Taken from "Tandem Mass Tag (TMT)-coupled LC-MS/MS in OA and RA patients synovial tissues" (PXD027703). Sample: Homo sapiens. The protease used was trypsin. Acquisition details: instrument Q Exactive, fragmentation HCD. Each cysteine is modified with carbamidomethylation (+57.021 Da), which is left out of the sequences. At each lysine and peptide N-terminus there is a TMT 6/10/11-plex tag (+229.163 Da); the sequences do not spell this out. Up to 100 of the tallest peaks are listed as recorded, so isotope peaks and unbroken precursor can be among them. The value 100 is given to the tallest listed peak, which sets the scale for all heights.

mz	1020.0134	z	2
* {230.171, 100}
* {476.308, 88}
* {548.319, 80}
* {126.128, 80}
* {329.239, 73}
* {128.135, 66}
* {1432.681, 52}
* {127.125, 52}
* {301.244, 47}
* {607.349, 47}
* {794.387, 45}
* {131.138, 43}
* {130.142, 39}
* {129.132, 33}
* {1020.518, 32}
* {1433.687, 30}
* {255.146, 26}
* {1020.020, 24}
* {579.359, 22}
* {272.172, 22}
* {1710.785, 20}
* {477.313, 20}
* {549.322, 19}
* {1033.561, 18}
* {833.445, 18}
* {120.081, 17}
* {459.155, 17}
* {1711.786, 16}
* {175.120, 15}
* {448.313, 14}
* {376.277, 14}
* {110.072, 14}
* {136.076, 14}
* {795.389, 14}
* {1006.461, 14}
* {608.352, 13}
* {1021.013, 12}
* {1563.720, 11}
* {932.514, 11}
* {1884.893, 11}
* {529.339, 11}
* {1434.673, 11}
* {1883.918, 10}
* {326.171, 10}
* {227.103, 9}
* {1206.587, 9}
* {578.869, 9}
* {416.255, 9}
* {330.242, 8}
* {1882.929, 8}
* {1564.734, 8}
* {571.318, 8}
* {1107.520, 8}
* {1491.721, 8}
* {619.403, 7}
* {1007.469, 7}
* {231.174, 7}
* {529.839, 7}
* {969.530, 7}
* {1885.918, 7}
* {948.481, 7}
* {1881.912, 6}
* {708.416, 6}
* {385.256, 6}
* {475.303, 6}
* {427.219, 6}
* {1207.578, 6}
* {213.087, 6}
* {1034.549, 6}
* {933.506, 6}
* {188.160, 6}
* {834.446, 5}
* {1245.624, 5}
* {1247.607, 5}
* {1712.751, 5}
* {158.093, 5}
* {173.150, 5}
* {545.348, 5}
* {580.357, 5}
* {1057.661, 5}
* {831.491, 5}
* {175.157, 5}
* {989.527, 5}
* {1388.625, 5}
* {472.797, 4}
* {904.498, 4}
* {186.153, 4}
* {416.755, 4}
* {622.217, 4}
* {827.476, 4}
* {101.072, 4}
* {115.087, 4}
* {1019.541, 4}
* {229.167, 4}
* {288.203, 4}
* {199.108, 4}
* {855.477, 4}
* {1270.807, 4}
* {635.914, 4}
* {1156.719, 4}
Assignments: 120.081 [Imm-F] | 126.128 [tag reporter] | 127.125 [tag reporter] | 128.135 [tag reporter] | 129.132 [tag reporter] | 130.142 [tag reporter] | 131.138 [tag reporter] | 136.076 [Imm-Y] | 158.093 [y1-NH3] | 175.120 [y1] | 199.108 [int. TP] | 213.087 [int. PD] | 227.103 [int. PE] | 230.171 [intact tag] | 231.174 [intact tag 13C] | 255.146 [y2-NH3] | 272.172 [y2] | 301.244 [a1] | 326.171 [int. PEV] | 329.239 [b1] | 330.242 [b1 13C] | 385.256 [y3] | 427.219 [int. PEVT] | 448.313 [a2] | 459.155 [int. PDMD] | 476.308 [b2] | 477.313 [b2 13C] | 548.319 [y4] | 549.322 [y4 13C] | 579.359 [a3] | 580.357 [a3 13C] | 607.349 [b3] | 608.352 [b3 13C] | 622.217 [int. PDMDY] | 794.387 [y6] | 795.389 [y6 13C] | 833.445 [b5] | 834.446 [b5 13C] | 932.514 [b6] | 1006.461 [y8] | 1007.469 [y8 13C] | 1020.020 [precursor^2+] | 1020.518 [precursor^2+ 13C] | 1021.013 [precursor^2+ 13C2] | 1033.561 [b7] | 1107.520 [y9] | 1206.587 [y10] | 1432.681 [y12] | 1433.687 [y12 13C] | 1491.721 [b11] | 1563.720 [y13] | 1564.734 [y13 13C] | 1710.785 [y14] | 1711.786 [y14 13C]
Suggested sequence: VFMPEVTPDMDYLPR [99%]
Molecular formula: C90[13C]4H144N19[15N]O26S2
Precursor error: +0.8 ppm
Protein's organism: Homo sapiens
Neutral mass: 2038.012 Da
Specificity: one end was not made by the enzyme
Residues the ladder does not order: P4-E5, P8-D9, M10-D11